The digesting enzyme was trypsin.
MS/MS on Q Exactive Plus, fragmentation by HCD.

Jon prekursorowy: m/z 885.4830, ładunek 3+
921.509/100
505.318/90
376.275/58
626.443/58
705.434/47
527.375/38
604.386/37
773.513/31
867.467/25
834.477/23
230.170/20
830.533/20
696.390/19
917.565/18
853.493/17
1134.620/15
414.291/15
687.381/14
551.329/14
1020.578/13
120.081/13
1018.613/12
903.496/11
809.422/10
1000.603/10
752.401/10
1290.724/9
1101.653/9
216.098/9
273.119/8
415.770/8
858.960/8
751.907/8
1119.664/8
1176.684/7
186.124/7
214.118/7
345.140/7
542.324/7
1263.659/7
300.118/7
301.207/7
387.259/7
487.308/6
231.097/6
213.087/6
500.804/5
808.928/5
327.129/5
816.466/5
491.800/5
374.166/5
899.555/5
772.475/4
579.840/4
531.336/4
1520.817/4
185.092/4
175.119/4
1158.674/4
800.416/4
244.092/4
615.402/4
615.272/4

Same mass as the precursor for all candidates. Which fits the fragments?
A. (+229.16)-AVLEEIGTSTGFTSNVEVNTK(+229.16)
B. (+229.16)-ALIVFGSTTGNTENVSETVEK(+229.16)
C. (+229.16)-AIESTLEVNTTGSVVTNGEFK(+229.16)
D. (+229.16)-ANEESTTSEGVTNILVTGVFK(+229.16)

It is B, (+229.16)-ALIVFGSTTGNTENVSETVEK(+229.16). Matched fragment ions of the b and y series: 2 for A, 21 for B, 3 for C and 2 for D.

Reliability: very strong
Peak annotations:
ion	m/z
F immonium	120.08
NV-CO internal	186.12
TE-H2O internal	213.09
NV internal	214.12
NT internal	216.10
tag ion	230.17
TE internal	231.10
EN internal	244.09
TGN internal	273.12
b1+	301.21
NTE-H2O internal	327.13
NTE internal	345.14
TTGN internal	374.17
y1+	376.28
b2+	414.29
y2-H2O+	487.31
y2+	505.32
b3+	527.38
y3+	604.39
b4+	626.44
y4+	705.43
b5+	773.51
y5-H2O+	816.47
b6+	830.53
y5+	834.48
b7-H2O+	899.56
y6-H2O+	903.50
b7+	917.57
y6+	921.51
b8-H2O+	1000.60
b8+	1018.61
y7+	1020.58
b9-H2O+	1101.65
b9+	1119.66
y8+	1134.62
b10-H2O+	1158.67
b10+	1176.68
y9+	1263.66
b11+	1290.72
b13+	1520.82